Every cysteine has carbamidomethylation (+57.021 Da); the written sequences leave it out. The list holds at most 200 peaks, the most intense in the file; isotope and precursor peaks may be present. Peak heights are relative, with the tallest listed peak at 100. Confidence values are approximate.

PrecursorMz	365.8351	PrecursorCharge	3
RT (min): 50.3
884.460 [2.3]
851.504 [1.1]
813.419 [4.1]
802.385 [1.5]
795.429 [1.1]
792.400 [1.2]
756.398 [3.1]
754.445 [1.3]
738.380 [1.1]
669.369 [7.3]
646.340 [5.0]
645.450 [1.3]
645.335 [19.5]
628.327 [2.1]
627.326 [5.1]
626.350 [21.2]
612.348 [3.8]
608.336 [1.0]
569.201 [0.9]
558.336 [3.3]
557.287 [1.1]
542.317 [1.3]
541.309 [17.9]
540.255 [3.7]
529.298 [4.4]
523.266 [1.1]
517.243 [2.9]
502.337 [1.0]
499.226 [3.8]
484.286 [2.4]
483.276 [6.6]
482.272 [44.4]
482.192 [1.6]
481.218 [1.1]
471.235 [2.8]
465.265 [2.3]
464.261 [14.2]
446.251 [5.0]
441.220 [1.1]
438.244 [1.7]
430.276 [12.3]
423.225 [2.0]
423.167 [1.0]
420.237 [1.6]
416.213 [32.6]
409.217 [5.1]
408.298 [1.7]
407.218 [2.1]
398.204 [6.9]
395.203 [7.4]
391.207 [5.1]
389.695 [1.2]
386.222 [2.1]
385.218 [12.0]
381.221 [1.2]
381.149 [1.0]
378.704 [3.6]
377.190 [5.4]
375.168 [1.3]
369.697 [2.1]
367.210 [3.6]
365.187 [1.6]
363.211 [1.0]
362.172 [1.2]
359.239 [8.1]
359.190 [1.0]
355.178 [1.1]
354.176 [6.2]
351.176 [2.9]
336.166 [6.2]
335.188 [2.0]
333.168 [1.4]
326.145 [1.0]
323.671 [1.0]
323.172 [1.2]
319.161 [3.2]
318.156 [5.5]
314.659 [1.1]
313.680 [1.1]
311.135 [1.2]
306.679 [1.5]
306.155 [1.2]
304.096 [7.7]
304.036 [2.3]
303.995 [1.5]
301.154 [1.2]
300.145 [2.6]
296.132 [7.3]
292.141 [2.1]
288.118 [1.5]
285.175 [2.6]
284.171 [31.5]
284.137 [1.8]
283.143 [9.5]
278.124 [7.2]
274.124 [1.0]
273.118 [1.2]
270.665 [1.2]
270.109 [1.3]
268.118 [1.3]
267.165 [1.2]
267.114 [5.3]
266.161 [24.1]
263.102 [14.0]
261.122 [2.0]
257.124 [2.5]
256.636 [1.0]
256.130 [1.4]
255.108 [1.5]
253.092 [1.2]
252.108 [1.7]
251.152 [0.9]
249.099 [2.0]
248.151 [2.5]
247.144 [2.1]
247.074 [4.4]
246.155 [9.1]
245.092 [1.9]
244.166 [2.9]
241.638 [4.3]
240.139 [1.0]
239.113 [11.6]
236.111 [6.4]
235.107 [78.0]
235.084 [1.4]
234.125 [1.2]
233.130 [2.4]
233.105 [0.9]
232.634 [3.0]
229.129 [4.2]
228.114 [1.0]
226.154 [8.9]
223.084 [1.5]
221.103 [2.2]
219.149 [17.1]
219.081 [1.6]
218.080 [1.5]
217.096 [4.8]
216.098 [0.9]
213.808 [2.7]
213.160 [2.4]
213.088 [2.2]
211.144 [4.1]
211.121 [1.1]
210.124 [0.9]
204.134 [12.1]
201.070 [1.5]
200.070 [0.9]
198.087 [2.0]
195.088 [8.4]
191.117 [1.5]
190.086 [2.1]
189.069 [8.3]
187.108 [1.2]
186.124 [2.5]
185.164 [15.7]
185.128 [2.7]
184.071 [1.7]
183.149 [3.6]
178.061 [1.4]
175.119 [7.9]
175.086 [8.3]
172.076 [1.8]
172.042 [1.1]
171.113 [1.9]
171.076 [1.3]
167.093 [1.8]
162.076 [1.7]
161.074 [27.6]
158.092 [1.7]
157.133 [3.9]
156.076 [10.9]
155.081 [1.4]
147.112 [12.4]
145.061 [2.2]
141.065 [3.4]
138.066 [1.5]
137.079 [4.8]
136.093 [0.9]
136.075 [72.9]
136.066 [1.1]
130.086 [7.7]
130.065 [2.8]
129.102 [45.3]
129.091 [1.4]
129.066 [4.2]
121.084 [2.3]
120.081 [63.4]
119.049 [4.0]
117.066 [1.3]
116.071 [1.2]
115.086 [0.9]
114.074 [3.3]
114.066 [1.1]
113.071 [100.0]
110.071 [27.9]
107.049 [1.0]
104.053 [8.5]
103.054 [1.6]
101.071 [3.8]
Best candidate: GMDFYPTHK
Estimated probability: 99%
Formula: C50H70N12O14S
Precursor error: -1.9 ppm
Cleavages seen: 7 of 8
Protein's organism: Helicobacter cinaedi
Assignments: y1 147.11, y2 284.17, y3 385.22, y4 482.27, y4++ 241.64, y5 645.34, y5++ 323.17, y6 792.40, b2 189.07, b3 304.10, y1-H2O 129.10, y1-NH3 130.09, y2-H2O 266.16, y3-H2O 367.21, y4-H2O 464.26, y4-H2O++ 232.63, y5-H2O 627.33, y5-NH3++ 314.66, a2 161.07, internal-PTH-H2O 318.16, internal-PTH 336.17, internal-YPT 362.17, internal-YPTH 499.23, immonium M 104.05, immonium H 110.07, immonium F 120.08, immonium Y 136.08, immonium F isotope 121.08, immonium Y isotope 137.08, a2 isotope 162.08, y2-H2O isotope 267.17, y2 isotope 285.18, y3 isotope 386.22, y4-H2O isotope 465.27, y4 isotope 483.28, y5-H2O isotope 628.33, y5 isotope 646.34
Looks chimeric with: GHTLMQAIAR [z=3] - y1 175.12, b2 195.09, y2 246.16, b3 296.13, y3 359.24, b4 409.22, y4 430.28, b5 540.26, y5 558.34

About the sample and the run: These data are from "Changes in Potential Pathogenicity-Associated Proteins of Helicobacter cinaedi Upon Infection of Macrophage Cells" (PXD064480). The sample under study is from Helicobacter cinaedi CCUG 18818 = ATCC BAA-847. Sample details: strain: ATCC BAA-847. Enzymatic digestion was performed using trypsin. Measurements were performed with Q Exactive HF as the instrument.